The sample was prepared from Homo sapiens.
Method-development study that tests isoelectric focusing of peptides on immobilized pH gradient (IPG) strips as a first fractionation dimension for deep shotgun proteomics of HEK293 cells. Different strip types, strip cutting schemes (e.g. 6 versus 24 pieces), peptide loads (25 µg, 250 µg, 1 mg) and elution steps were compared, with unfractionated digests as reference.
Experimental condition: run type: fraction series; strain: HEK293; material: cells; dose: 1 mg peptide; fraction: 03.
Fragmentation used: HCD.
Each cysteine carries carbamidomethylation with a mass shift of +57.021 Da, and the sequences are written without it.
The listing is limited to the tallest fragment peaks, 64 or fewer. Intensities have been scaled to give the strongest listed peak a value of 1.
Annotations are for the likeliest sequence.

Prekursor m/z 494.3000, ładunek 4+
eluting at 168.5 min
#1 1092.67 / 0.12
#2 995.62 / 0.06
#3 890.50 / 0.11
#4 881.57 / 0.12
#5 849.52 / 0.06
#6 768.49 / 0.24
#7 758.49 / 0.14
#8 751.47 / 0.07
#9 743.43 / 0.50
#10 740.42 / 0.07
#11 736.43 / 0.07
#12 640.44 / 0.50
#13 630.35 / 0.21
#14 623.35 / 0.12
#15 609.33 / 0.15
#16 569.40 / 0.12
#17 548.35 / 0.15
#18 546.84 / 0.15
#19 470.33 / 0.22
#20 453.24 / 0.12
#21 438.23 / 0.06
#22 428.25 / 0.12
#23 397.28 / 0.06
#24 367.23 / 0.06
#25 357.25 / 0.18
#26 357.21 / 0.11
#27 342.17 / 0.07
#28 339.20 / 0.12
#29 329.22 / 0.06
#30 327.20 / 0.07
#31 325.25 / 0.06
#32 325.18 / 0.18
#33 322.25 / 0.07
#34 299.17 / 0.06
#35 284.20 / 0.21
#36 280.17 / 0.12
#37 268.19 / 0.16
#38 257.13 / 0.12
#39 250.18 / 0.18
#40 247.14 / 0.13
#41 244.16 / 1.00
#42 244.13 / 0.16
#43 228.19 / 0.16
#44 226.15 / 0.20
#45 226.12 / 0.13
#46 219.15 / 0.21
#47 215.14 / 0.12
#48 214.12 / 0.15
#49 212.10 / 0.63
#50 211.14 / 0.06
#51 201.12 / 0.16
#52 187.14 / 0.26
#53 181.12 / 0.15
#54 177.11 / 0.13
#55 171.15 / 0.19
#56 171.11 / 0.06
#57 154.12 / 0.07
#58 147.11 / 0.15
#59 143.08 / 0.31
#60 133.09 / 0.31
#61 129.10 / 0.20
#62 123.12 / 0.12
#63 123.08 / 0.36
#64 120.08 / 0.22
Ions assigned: 147.11 [y1], 244.16 [y2], 357.25 [y3], 470.33 [y4], 569.40 [y5], 640.44 [y6], 768.49 [y7], 881.57 [y8], 995.62 [y9], 1092.67 [y10], 546.84 [y10²⁺], 143.08 [b1], 244.13 [b2], 357.21 [b3], 428.25 [b4], 129.10 [y1-H2O], 226.15 [y2-H2O], 751.47 [y7-NH3], 226.12 [b2-H2O], 339.20 [b3-H2O], 329.22 [a3], 214.12 [int(GGV)], 284.20 [int(AVL)], 299.17 [int(QAV)], 325.18 [int(LPN)], 327.20 [int(GGVL)], 342.17 [int(QGGV)], 367.23 [int(GVLP)], 397.28 [int(AVLL)], 453.24 [int(PNIQ)], 623.35 [int(PNIQAV)]
Top candidate: (+43.01)-VTIAQGGVLPNIQAVLLPK [90%]
Modified residues: carbamylation on the N-terminus | Formula: C90H156N24O25 | Cleavages seen: 14 of 18 | Residues the ladder does not order: Q5-L9